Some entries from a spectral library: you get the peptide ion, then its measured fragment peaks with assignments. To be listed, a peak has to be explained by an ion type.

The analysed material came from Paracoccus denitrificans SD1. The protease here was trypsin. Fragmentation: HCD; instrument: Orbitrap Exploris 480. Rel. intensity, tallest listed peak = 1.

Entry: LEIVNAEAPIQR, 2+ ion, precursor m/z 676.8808
102.055|0.06 = immonium E
175.119|0.15 = y1
185.165|0.16 = internal IV-CO
186.087|0.02 = internal NA
213.159|0.08 = internal IV
214.119|0.04 = internal VN
215.139|0.31 = a2
243.134|1.00 = b2
285.155|0.05 = internal VNA
303.179|0.03 = y2
327.202|0.03 = internal IVN
342.201|0.02 = internal EIV
356.217|0.33 = b3
398.239|0.04 = internal IVNA
427.291|0.05 = a4
455.284|0.04 = b4
513.315|0.27 = y4
552.299|0.04 = b5-NH3
584.351|0.32 = y5
713.393|0.32 = y6
784.431|0.32 = y7
881.447|0.08 = y8-NH3
898.473|0.82 = y8
997.542|0.41 = y9
1110.625|0.14 = y10
ID confidence: almost certain

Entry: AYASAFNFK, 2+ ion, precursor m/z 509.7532
84.081|0.02 = immonium K-NH3
120.081|0.06 = immonium F
129.103|0.03 = y1-H2O
130.086|0.01 = y1-NH3
131.082|0.02 = internal AS-CO
136.076|0.77 = immonium Y
147.113|0.04 = y1
159.077|0.04 = internal AS
207.113|1.00 = a2
212.102|0.03 = internal ASA-H2O
230.114|0.02 = internal ASA
234.123|0.02 = internal FN-CO
235.107|0.42 = b2
262.118|0.06 = internal FN
276.170|0.01 = y2-H2O
294.181|0.09 = y2
306.145|0.05 = b3
333.157|0.03 = internal AFN
375.165|0.01 = b4-H2O
391.196|0.05 = y3-NH3
408.224|0.10 = y3
420.187|0.02 = internal SAFN
538.267|0.02 = y4-NH3
555.290|0.09 = y4
626.329|0.09 = y5
713.361|0.22 = y6
766.382|0.04 = y7-H2O
767.373|0.03 = y7-NH3
784.398|0.36 = y7
947.463|0.02 = y8
ID confidence: almost certain